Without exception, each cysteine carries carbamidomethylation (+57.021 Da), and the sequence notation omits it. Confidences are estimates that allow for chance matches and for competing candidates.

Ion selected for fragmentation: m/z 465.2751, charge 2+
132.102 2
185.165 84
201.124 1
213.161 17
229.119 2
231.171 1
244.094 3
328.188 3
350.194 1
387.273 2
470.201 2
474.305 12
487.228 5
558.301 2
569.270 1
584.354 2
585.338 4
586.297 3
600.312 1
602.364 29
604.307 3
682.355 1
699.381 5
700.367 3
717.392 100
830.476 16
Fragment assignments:
ion	m/z
y1 +L	132.10
y2 +V	231.17
y3 +R	387.27
y4 +S	474.31
y5 +Q	602.36
y6 +D	717.39
y7 +I	830.48
b2 +VI	213.16
b3 +D	328.19
b6 +QSR	699.38
b6²⁺	350.19
y5-H2O	584.35
y5-NH3	585.34
y6-NH3	700.37
b6-NH3	682.36
a2	185.17
internal ID-CO	201.12
internal ID	229.12
internal DQ	244.09
internal DQSR	487.23
Candidate: VIDQSRVL [0.99]
Elemental formula: C40H72N12O13
Precursor error: +1.6 ppm
Explained intensity: 96%
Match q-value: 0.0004
Source protein: Uromodulin (UMOD, P07911)
Species: Homo sapiens
Termini: one end was not made by the enzyme
Order taken from the database: none

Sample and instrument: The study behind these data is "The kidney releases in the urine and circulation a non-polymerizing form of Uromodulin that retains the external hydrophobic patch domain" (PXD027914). Species of origin: Homo sapiens. Experimental condition: method: Orbitrap Fusion Lumos, chymotrypsin digest, EThcD. The peptides result from digestion with chymotrypsin. The data were collected using HCD fragmentation.